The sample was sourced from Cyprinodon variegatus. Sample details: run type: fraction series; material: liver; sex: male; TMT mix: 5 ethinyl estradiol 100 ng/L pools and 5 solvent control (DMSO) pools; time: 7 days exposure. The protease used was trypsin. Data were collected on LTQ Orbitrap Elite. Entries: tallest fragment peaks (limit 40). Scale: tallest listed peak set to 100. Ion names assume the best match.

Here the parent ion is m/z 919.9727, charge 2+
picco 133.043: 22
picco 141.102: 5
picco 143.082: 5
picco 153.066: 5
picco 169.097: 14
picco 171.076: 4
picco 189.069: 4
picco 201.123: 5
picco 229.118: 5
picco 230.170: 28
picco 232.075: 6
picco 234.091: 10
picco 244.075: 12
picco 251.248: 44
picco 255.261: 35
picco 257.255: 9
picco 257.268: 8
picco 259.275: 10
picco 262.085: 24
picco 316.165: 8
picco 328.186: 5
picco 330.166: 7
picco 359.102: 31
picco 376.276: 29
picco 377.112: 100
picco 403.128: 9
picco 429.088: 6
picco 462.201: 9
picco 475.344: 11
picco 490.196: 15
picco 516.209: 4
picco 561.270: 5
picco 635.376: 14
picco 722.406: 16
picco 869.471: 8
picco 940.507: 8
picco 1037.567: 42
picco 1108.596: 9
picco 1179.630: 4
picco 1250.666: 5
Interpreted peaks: 133.043: a1, 141.102: int. AP-CO, 143.082: int. AA, 169.097: int. AP, 201.123: int. DL-CO, 229.118: int. DL, 230.170: tag ion, 234.091: a2, 244.075: b2-H2O, 262.085: b2, 316.165: int. PAF, 328.186: int. DLV, 330.166: int. TDL, 359.102: b3-H2O, 376.276: y1, 377.112: b3, 462.201: a4, 475.344: y2, 490.196: b4, 635.376: y3, 722.406: y4, 869.471: y5, 940.507: y6, 1037.567: y7, 1108.596: y8, 1179.630: y9, 1250.666: y10
Sequence: C[Carbamidomethyl]TDLVAAAPAFSC[Carbamidomethyl]VK[TMT6plex]
Confidence in the match: very high
Formula: C77[13C]4H132N19[15N]O24S2 | Theoretical neutral mass: 1837.9269 Da | Precursor error: +2.1 ppm | Share of listed intensity explained: 75% | Backbone bonds with an ion: 13 of 14 | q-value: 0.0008 | Order taken from the database: C1-T2